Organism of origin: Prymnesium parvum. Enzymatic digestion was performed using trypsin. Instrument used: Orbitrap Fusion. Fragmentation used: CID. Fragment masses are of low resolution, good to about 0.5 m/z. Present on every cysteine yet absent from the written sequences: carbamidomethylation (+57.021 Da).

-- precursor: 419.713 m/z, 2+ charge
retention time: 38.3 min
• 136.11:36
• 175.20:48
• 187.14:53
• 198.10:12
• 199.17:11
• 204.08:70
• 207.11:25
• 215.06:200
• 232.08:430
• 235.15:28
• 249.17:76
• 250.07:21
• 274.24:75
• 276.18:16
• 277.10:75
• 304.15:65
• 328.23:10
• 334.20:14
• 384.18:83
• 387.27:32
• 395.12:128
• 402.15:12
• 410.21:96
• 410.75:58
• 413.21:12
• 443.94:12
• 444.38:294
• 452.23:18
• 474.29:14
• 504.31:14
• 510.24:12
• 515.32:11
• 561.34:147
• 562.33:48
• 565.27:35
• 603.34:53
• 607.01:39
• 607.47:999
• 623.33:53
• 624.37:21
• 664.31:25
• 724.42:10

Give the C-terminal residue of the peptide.
That is arginine (R).

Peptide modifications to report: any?
No.

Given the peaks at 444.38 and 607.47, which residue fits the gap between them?
The distance between the peaks is 163.09, which fits the residue mass of tyrosine (Y), 163.06.

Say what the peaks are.
mz,ion
175.20,y1
274.24,y2
387.27,y3
444.38,y4
607.47,y5
304.15,y5²⁺
384.18,y6²⁺
232.08,b2
395.12,b3
565.27,b5
664.31,b6
215.06,b2-NH3
204.08,a2
410.75,parent-H2O²⁺
136.11,immonium Y

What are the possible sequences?
ACYGIVR (0.99)

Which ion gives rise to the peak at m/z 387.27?
m/z: 387.27 | Ion: y3 | Description: the last 3 residues (IVR), charge 1+

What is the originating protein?
40S ribosomal protein S3 (AB1Y20_010291, A0AB34K8H5), residues 118 to 124.

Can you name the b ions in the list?
b2, b3, b5 and b6.